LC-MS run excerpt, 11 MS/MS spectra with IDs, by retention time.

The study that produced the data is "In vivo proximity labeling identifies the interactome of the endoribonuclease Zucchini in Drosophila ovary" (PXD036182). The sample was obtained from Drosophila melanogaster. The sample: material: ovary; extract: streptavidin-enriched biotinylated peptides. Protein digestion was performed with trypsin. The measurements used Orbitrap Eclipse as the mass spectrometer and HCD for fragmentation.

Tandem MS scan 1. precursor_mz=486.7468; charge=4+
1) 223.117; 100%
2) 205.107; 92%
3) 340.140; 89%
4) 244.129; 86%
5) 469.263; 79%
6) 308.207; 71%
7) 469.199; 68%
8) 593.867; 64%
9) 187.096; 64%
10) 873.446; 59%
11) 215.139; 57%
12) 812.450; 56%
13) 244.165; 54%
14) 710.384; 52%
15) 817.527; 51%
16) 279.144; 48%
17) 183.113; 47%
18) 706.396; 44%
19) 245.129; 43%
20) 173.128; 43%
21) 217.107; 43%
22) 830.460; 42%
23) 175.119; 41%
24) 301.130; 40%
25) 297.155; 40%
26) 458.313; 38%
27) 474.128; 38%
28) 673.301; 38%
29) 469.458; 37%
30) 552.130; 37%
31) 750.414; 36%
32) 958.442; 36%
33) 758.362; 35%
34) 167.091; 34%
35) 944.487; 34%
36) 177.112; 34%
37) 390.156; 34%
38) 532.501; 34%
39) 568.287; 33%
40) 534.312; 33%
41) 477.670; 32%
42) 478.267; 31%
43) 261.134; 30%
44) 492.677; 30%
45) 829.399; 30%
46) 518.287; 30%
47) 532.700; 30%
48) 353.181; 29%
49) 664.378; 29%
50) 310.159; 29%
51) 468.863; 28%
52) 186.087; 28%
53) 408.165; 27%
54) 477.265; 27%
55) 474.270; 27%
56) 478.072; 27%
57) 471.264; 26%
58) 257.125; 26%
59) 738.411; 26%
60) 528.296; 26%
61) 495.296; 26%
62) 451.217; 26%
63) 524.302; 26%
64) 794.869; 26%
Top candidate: IEGDRVVC[+57.0215]AAYSHELPK - 0.90
Bonds covered: 4 of 16
Neutral mass: 1942.958 Da
Annotation: 215.139 a2; 244.165 y2; 469.263 y4-17; 710.384 y6; 873.446 y7; 944.487 y8

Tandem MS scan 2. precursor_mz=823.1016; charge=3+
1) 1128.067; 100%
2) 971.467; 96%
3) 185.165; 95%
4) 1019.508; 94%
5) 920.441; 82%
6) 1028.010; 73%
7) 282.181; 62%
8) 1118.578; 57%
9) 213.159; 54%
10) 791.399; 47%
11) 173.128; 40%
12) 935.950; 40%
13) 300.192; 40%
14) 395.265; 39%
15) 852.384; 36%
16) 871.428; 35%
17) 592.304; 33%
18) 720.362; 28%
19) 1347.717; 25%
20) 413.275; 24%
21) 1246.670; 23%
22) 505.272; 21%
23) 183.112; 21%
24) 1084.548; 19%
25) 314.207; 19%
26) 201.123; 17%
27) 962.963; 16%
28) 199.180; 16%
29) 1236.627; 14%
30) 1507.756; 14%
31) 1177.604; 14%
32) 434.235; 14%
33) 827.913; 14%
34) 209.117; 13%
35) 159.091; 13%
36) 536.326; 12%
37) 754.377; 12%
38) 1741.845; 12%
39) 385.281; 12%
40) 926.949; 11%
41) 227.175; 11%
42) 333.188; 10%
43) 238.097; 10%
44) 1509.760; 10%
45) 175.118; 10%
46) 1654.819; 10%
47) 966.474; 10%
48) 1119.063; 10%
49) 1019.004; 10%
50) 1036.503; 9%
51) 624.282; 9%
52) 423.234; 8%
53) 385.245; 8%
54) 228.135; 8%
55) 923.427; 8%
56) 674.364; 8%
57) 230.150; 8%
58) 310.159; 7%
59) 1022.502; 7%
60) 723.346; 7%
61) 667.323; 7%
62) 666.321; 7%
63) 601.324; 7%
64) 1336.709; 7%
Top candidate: IVSIIAESFC[+57.0215]TKVVEAQSATGTR - 0.99
Bonds covered: 21 of 22
Neutral mass: 2466.283 Da
Annotation: 173.128 internal SI-28; 175.118 y1; 183.112 internal SI-18; 185.165 a2; 199.180 internal II-28; 201.123 internal SI; 213.159 b2; 227.175 internal II; 230.150 internal TK; 282.181 b3-18; 300.192 b3; 314.207 internal SII; 333.188 y3; 385.245 internal SIIA; 385.281 a4; 395.265 b4-18; 413.275 b4; 434.235 y4; 505.272 y5; 592.304 y6; 674.364 y13(2+); 720.362 y7; 754.377 y14(2+); 791.399 y8; 827.913 y15(2+); 871.428 y16(2+); 920.441 y9; 926.949 y17-18(2+); 935.950 y17(2+); 962.963 y18-17(2+); 971.467 y18(2+); 1019.004 y19-18(2+); 1019.508 y10; 1028.010 y19(2+); 1084.548 y20(2+); 1118.578 y11; 1119.063 y21-18(2+); 1128.067 y21(2+); 1177.604 y22(2+); 1246.670 y12; 1347.717 y13; 1507.756 y14; 1654.819 y15; 1741.845 y16

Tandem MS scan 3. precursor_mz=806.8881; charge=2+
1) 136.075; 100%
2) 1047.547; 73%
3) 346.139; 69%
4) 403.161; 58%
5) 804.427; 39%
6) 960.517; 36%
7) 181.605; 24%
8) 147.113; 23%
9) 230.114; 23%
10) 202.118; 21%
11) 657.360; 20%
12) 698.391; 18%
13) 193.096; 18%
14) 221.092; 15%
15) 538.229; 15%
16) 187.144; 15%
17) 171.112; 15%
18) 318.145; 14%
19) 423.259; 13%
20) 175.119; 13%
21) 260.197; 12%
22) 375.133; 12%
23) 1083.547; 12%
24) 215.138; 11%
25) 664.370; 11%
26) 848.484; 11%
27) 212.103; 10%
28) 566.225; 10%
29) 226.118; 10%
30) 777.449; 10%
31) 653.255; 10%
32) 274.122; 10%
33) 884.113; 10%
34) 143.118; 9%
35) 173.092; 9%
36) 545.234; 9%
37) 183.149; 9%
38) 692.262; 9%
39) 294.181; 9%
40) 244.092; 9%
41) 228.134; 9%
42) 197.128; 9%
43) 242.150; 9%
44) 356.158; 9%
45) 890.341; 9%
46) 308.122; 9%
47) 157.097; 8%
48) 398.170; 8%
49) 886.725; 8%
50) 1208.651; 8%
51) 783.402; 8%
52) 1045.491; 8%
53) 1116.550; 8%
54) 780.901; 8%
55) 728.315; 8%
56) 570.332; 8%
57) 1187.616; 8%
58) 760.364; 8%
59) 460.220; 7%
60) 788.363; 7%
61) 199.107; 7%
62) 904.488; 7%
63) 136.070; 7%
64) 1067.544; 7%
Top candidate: [-17.0265]-QAYGYSGVFSFYIK - 0.99
Bonds covered: 10 of 13
Neutral mass: 1611.762 Da
Annotation: 136.075 imm(Y); 147.113 y1; 157.097 internal GV; 193.096 internal YG-28; 221.092 internal YG; 260.197 y2; 308.122 internal GYS; 318.145 a3; 346.139 b3; 398.170 internal SFY; 403.161 b4; 423.259 y3; 538.229 a5; 566.225 b5; 570.332 y4; 653.255 b6; 657.360 y5; 692.262 b7-18; 804.427 y6; 960.517 y8; 1047.547 y9

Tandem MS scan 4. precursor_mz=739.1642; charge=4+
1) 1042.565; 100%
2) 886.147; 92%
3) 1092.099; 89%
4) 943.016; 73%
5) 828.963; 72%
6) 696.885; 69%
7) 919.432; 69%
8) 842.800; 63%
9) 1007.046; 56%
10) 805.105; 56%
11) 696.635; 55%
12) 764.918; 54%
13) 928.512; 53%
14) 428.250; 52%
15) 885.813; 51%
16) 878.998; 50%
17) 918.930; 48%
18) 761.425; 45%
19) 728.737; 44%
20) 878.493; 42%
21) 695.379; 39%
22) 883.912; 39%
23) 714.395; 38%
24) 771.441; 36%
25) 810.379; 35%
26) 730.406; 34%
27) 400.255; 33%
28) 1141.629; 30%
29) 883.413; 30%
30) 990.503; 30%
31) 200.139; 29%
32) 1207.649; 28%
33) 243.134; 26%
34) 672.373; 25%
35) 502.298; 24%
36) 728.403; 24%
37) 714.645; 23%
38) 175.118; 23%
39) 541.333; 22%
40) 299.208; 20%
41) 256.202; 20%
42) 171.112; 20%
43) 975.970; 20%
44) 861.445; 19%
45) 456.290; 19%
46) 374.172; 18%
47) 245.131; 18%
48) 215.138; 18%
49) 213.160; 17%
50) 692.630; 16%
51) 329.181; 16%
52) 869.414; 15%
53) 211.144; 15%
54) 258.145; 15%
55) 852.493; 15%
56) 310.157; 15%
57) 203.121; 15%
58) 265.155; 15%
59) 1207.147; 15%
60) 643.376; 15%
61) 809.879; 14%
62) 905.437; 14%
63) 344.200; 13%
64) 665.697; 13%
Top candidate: VAKELMVVAQEVKIIRALAC[+57.0215]NDVVER - 0.99
Bonds covered: 15 of 25
Neutral mass: 2952.628 Da
Annotation: 171.112 b2; 175.118 y1; 200.139 internal AK; 215.138 internal EL-28; 243.134 internal EL; 245.131 internal LM; 258.145 internal KE; 299.208 b3; 329.181 internal AKE; 344.200 internal LMV; 374.172 internal ELM; 428.250 b4; 502.298 y4; 541.333 b5; 672.373 b6; 695.379 y18(3+); 696.635 y24(4+); 696.885 y24(4+) isotope; 714.395 y25(4+); 714.645 y25(4+) isotope; 728.403 y19(3+); 728.737 y19(3+) isotope; 761.425 y20(3+); 764.918 y13(2+); 771.441 b7; 805.105 y21(3+); 828.963 y14(2+); 842.800 y22(3+); 852.493 b8-18; 878.493 y15(2+); 878.998 y15(2+) isotope; 885.813 y23(3+); 886.147 y23(3+) isotope; 928.512 y24(3+); 943.016 y16(2+); 1007.046 y17(2+); 1042.565 y18(2+); 1092.099 y19(2+); 1141.629 y20(2+); 1207.147 y21(2+); 1207.649 y21(2+) isotope
Looks chimeric with: VISQQSLERSYHIFYQIMSGSVPGVK (4+), giving 213.160 b2; 400.255 y4; 643.376 y7; 730.406 y8; 861.445 y9

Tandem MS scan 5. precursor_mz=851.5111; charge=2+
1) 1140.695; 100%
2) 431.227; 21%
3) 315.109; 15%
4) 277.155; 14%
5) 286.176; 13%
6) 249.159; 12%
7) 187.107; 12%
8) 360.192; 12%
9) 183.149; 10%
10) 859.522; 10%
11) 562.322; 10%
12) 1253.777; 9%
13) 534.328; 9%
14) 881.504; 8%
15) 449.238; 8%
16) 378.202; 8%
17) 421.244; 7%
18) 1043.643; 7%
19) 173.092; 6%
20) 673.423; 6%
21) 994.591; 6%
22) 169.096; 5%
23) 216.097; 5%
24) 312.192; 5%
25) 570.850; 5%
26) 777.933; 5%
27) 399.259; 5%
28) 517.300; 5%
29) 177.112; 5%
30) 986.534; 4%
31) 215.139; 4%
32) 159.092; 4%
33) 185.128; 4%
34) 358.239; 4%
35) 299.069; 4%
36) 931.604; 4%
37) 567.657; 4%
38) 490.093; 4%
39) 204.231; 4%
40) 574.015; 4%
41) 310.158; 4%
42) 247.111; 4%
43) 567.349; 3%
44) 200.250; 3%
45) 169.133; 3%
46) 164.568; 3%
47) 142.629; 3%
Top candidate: YLTALPAISVVTNVLK - 0.90
Bonds covered: 7 of 15
Neutral mass: 1701.008 Da
Annotation: 169.096 internal PA; 173.092 internal TA; 185.128 internal AL; 187.107 internal SV; 215.139 internal LT; 216.097 internal TN; 249.159 a2; 277.155 b2; 286.176 internal LTA; 360.192 b3-18; 378.202 b3; 399.259 internal LTAL; 421.244 a4; 431.227 b4-18; 449.238 b4; 534.328 a5; 562.322 b5; 567.349 internal PAISVV; 570.850 y11(2+); 673.423 y6; 859.522 y8; 1043.643 y10; 1140.695 y11; 1253.777 y12

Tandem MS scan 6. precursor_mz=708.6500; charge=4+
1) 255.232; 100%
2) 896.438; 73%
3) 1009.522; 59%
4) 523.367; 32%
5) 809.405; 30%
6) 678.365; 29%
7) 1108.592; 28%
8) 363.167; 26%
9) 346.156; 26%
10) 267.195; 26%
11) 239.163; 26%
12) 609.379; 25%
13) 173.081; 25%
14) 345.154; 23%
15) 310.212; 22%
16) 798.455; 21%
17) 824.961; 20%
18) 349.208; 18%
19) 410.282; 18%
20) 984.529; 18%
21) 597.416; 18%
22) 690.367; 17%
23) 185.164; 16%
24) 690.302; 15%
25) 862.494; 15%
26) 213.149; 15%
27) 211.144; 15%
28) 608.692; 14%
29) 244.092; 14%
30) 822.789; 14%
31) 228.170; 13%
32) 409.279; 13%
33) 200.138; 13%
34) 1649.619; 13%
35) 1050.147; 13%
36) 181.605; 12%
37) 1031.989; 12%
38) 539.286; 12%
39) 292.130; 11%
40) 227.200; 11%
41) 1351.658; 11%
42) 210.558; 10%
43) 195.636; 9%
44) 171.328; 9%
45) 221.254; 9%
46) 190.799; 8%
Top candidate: ENVKLTLADAKDLAIKVLSMTLDTTK - 0.90
Bonds covered: 10 of 25
Neutral mass: 2830.571 Da
Annotation: 244.092 b2; 349.208 y3; 678.365 y6; 798.455 b15(2+); 809.405 y7; 824.961 y15(2+); 862.494 b16(2+); 896.438 y8; 984.529 b9; 1009.522 y9; 1108.592 y10

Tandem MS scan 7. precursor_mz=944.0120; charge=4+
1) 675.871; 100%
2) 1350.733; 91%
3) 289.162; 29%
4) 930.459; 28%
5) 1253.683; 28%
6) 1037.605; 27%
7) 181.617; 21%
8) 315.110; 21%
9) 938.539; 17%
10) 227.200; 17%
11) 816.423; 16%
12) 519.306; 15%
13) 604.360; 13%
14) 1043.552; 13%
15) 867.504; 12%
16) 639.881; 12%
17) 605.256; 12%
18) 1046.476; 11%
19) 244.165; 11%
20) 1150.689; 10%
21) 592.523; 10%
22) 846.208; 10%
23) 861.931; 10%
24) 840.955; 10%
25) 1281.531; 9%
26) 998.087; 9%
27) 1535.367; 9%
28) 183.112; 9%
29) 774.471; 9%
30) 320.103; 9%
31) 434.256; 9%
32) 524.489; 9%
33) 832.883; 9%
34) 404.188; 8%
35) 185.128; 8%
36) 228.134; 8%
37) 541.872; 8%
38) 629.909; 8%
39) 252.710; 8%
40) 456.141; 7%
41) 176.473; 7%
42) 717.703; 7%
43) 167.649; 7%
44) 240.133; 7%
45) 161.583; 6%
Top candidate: AAAAANGKIVAVIGAVVDVQFDDNLPPILNALEVDNR - 0.90
Bonds covered: 13 of 36
Neutral mass: 3772.019 Da
Annotation: 185.128 internal AL; 228.134 internal VQ; 289.162 y2; 404.188 y3; 434.256 b10(2+); 519.306 b12(2+); 604.360 b14(2+); 639.881 b15(2+); 675.871 y12(2+); 816.423 y7; 867.504 b10; 930.459 y8; 938.539 b11; 1037.605 b12; 1043.552 y9; 1150.689 b13; 1253.683 y11; 1350.733 y12

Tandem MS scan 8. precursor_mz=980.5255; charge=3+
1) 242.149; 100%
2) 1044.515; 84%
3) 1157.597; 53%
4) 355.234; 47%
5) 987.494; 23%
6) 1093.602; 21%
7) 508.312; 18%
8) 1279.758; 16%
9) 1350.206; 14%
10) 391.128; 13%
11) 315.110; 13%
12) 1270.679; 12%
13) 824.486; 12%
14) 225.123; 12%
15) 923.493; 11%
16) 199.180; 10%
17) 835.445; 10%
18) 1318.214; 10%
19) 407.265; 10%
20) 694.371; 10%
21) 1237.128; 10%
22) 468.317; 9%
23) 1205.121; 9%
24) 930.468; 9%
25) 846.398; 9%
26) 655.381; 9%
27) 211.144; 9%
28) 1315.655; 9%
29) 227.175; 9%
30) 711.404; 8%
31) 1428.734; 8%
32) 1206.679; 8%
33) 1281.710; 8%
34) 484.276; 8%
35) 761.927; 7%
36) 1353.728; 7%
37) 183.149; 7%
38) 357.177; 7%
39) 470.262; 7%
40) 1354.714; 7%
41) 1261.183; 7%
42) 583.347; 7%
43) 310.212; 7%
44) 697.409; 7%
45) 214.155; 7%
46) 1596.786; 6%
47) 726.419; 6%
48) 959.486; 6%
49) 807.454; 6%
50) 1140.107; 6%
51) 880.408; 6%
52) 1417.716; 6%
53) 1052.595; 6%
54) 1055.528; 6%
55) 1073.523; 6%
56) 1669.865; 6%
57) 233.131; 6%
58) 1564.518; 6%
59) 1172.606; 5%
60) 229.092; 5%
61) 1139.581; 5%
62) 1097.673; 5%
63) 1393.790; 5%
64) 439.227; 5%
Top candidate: IQLIENLLDKVNEM[+15.9949]IIGGGM[+15.9949]AFTFLK - 0.99
Bonds covered: 18 of 25
Neutral mass: 2938.555 Da
Annotation: 199.180 internal LI-28; 214.155 a2; 225.123 b2-17; 227.175 internal LI; 242.149 b2; 355.234 b3; 357.177 internal IEN; 391.128 internal NEM[+15.9949]; 407.265 y3; 468.317 b4; 470.262 internal LIEN; 484.276 internal QLIE; 508.312 y4; 655.381 y5; 694.371 b6-17; 697.409 b12(2+); 711.404 b6; 726.419 y6; 761.927 b13(2+); 807.454 b7-17; 824.486 b7; 835.445 b14(2+); 923.493 y9-64; 930.468 y8; 987.494 y9; 1044.515 y10; 1052.595 b9; 1093.602 y11-64; 1139.581 y11-18; 1157.597 y11; 1206.679 y12-64; 1270.679 y12; 1279.758 b11; 1353.728 y13-64; 1393.790 b12; 1417.716 y13; 1669.865 b14

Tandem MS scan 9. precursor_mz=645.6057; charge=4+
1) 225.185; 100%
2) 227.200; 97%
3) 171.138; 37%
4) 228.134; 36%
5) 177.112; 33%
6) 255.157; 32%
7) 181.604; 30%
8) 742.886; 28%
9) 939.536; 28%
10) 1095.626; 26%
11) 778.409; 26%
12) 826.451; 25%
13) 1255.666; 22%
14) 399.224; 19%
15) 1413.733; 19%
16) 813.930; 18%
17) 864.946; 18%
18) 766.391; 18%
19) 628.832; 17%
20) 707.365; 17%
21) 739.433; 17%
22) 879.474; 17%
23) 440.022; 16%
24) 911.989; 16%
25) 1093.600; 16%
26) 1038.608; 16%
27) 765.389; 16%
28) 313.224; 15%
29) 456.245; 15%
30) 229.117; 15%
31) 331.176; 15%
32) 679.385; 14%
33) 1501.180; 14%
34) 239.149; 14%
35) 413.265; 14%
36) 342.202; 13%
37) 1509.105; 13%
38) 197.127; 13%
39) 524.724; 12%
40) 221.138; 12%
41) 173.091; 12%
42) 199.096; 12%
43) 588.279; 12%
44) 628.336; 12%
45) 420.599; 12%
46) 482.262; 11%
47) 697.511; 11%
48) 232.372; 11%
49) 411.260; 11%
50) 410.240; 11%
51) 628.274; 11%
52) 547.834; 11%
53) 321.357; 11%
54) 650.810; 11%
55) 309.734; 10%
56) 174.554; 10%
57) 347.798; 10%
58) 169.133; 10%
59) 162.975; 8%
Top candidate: GGLIDIVALTAAASAC[+57.0215]GVLFYRVNK - 0.99
Bonds covered: 12 of 24
Neutral mass: 2578.394 Da
Annotation: 228.134 b3; 342.202 internal LID; 399.224 internal GLID; 456.245 b5; 628.336 y10(2+); 628.832 y10(2+) isotope; 679.385 y5; 707.365 y12(2+); 739.433 b8; 742.886 y13(2+); 778.409 y14(2+); 813.930 y15(2+); 826.451 y6; 911.989 y17-18(2+); 939.536 y7; 1038.608 y8; 1095.626 b12; 1255.666 y10; 1413.733 y12

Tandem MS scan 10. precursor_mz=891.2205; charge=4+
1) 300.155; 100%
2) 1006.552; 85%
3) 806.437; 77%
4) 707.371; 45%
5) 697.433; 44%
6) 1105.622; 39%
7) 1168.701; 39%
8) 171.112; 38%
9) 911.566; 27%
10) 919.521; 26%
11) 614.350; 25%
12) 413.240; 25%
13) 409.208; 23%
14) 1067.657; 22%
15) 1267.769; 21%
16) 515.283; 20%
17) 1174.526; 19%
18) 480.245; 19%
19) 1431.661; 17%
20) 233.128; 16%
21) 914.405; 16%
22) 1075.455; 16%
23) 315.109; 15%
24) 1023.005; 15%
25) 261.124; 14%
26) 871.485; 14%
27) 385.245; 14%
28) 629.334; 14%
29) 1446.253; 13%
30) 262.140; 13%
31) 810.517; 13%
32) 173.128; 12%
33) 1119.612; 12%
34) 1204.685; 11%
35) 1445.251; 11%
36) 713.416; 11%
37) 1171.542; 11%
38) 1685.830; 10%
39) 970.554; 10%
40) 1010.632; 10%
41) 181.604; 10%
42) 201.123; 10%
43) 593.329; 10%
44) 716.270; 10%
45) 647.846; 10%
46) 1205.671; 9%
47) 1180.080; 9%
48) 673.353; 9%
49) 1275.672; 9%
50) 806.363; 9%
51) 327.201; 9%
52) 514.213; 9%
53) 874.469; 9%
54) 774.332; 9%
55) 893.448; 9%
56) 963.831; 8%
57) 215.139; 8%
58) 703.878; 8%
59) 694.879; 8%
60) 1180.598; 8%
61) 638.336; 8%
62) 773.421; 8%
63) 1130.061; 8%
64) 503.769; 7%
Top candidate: AVEIPYPEGETSDVVSAVKETGVVVSLVNLAFDK - 0.90
Bonds covered: 15 of 33
Neutral mass: 3560.853 Da
Annotation: 171.112 b2; 173.128 internal SL-28; 201.123 internal SL; 233.128 internal PY-28; 261.124 internal PY; 262.140 y2; 300.155 b3; 327.201 internal LVN; 385.245 a4; 409.208 y3; 413.240 b4; 480.245 y4; 514.213 internal PEGET; 593.329 y5; 673.353 b6; 707.371 y6; 806.437 y7; 919.521 y8; 963.831 y28(3+); 1006.552 y9; 1105.622 y10; 1130.061 b22(2+); 1204.685 y11; 1445.251 y28(2+)
Looks chimeric with: ILDNHSVNLISSIVTGVTIPLLAQR (3+), giving 697.433 y6; 810.517 y7; 893.448 b8; 911.566 y8; 1010.632 y9; 1067.657 y10; 1119.612 b10; 1168.701 y11; 1267.769 y12

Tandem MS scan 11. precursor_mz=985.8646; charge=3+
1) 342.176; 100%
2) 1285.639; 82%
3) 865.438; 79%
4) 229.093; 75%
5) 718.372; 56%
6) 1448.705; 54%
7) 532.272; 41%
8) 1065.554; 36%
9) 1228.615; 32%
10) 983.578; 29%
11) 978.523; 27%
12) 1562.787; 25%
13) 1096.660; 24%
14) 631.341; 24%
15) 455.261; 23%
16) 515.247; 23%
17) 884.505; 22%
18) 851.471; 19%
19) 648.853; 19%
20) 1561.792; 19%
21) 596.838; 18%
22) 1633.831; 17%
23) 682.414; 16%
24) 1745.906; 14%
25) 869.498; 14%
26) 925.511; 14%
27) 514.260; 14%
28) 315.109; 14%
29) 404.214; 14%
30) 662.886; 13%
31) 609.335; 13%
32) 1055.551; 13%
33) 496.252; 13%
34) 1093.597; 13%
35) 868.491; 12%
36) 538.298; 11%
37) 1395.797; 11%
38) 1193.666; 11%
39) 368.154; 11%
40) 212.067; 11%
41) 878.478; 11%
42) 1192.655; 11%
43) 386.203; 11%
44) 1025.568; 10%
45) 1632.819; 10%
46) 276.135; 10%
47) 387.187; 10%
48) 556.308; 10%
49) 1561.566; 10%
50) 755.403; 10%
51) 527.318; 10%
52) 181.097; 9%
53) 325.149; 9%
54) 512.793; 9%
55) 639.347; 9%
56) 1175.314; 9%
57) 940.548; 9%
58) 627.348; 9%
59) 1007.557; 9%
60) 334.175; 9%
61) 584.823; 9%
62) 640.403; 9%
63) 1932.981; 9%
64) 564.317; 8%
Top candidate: NNLLTAGALGVSVLAIYGYSIFSVQQEK - 0.99
Bonds covered: 21 of 27
Neutral mass: 2954.572 Da
Annotation: 212.067 b2-17; 229.093 b2; 325.149 b3-17; 334.175 internal IYG; 342.176 b3; 386.203 y3-18; 387.187 y3-17; 404.214 y3; 455.261 b4; 514.260 y4-18; 515.247 y4-17; 532.272 y4; 538.298 b5-18; 556.308 b5; 609.335 b6-18; 627.348 b6; 631.341 y5; 718.372 y6; 755.403 b8; 865.438 y7; 868.491 b9; 925.511 b10; 978.523 y8; 1007.557 b11-17; 1065.554 y9; 1093.597 b12-18; 1228.615 y10; 1285.639 y11; 1448.705 y12; 1561.792 y13; 1562.787 y13 isotope; 1632.819 y14; 1633.831 y14 isotope; 1745.906 y15